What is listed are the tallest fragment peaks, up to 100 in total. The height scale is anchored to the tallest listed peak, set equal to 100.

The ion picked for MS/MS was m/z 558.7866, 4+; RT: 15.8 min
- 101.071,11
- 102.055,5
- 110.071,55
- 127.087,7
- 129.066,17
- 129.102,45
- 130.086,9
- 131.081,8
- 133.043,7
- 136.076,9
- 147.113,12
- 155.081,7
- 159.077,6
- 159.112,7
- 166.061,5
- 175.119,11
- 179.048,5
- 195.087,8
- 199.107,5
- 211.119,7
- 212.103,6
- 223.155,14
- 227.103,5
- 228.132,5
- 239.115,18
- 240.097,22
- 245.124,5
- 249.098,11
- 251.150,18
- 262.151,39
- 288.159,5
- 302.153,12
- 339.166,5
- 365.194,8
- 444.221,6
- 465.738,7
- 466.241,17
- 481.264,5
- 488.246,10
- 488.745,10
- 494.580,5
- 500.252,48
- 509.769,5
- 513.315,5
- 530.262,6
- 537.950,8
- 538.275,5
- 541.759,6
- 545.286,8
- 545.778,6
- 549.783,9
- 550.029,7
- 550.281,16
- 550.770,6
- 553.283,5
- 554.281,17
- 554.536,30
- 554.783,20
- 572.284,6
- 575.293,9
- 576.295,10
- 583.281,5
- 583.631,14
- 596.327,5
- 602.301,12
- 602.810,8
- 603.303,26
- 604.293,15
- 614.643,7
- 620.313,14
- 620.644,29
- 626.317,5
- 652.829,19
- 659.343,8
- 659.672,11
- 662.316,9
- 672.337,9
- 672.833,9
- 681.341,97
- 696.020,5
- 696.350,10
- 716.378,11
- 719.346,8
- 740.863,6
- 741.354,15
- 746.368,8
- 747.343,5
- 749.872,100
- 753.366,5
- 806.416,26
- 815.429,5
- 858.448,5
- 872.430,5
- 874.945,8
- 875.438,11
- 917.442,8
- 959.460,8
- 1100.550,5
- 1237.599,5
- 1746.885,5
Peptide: QQVQHIHGTNLSARSSPESR
Estimated probability: 0.99
Next best: none
Chemical formula: C91H150N34O32; Calculated monoisotopic mass: 2231.1155 Da; Precursor error: +0.8 ppm; Observed mass: 2231.117 Da; Order taken from the database: A13-R14
Peak annotations: 101.071 (a1) | 102.055 (immonium E) | 110.071 (immonium H) | 131.081 (internal GT-CO) | 159.077 (internal GT) | 175.119 (y1) | 195.087 (internal HG) | 199.107 (internal PE-CO) | 223.155 (internal HI-CO) | 227.103 (internal PE) | 228.132 (internal QV) | 239.115 (b2-H2O) | 240.097 (b2-NH3) | 245.124 (y2-NH3) | 251.150 (internal HI) | 262.151 (y2) | 302.153 (b5-H2O++) | 339.166 (b3-NH3) | 365.194 (internal VQH) | 466.241 (b4-H2O) | 488.246 (y4) | 488.745 (y9++) | 500.252 (y14+++) | 537.950 (y15+++) | 545.286 (y10++) | 553.283 (b15+++) | 554.281 (precursor-H2O++++) | 554.536 (precursor-NH3++++) | 554.783 (precursor-NH3++++ isotope) | 572.284 (b10++) | 583.631 (y16+++) | 602.301 (y11++) | 603.303 (b5-H2O) | 604.293 (b5-NH3) | 614.643 (b17+++) | 620.313 (b11-NH3++) | 626.317 (y17+++) | 652.829 (y12++) | 659.343 (y18+++) | 659.672 (y18+++ isotope) | 662.316 (y6) | 672.337 (b12++) | 672.833 (y13-NH3++) | 681.341 (y13++) | 716.378 (b6-H2O) | 740.863 (y14-H2O++) | 741.354 (y14-NH3++) | 749.872 (y14++) | 806.416 (y15++) | 872.430 (y8-NH3) | 874.945 (y16++) | 959.460 (y9-NH3)

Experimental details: Fragmentation was done with HCD. Material: synthetic peptides.